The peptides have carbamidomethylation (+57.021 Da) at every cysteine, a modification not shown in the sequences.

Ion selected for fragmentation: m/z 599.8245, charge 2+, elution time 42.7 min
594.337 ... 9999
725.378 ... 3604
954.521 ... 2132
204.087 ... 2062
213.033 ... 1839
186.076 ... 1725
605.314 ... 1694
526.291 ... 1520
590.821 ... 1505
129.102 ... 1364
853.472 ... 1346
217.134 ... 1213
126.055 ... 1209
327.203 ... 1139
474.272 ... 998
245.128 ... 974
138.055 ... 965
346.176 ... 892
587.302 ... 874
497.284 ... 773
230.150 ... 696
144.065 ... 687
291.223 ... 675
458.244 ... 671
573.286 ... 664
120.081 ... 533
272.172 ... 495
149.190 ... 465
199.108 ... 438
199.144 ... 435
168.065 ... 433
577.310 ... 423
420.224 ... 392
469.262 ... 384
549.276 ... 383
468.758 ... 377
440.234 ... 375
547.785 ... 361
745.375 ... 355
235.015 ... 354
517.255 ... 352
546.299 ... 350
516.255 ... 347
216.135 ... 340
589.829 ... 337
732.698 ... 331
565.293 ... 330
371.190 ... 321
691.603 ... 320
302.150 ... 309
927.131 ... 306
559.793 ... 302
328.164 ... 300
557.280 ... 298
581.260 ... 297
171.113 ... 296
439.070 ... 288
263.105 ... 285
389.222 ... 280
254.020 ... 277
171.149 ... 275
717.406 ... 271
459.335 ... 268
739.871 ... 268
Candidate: FPTKMPPQPR [confident, 99%]
Modifications: none
Matched intensity: 61%
Bonds covered: 7 of 9
Protein match: Matrix metalloproteinase-14 (MMP14, P50281)
Residues: 289-298
Peptide ends: one end was not made by the enzyme
Residues whose order the peaks leave open: P7-Q8, P9-R10
Peaks accounted for: 272.172 -> y2 +PR, 497.284 -> y4 +PQ, 594.337 -> y5 +P, 725.378 -> y6 +M, 853.472 -> y7 +K, 954.521 -> y8 +T, 526.291 -> y9^2+ +P, 245.128 -> b2 +FP, 346.176 -> b3 +T, 474.272 -> b4 +K, 605.314 -> b5 +M, 577.310 -> y5-17, 468.758 -> y8-18^2+, 328.164 -> b3-18, 587.302 -> b5-18, 217.134 -> a2, 590.821 -> precursor-18^2+, 171.113 -> internal PT-28, 199.108 -> internal PT, 230.150 -> internal TK, 327.203 -> internal PTK, 420.224 -> internal PPQP, 458.244 -> internal PTKM, 120.081 -> imm. F, 469.262 -> y8-18^2+ M+1

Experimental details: Species sampled: Homo sapiens. Experimental condition: run type: fraction series; strain: N/TERT-1 keratinocytes; material: cells; medium: Keratinocyte Serum-free Medium; extract: Jacalin LWAC O-GalNAc glycopeptide enrichment after neuraminidase; fraction: high pH fraction 3. The protease used was trypsin. Mass spectrometer used: Orbitrap Fusion Lumos.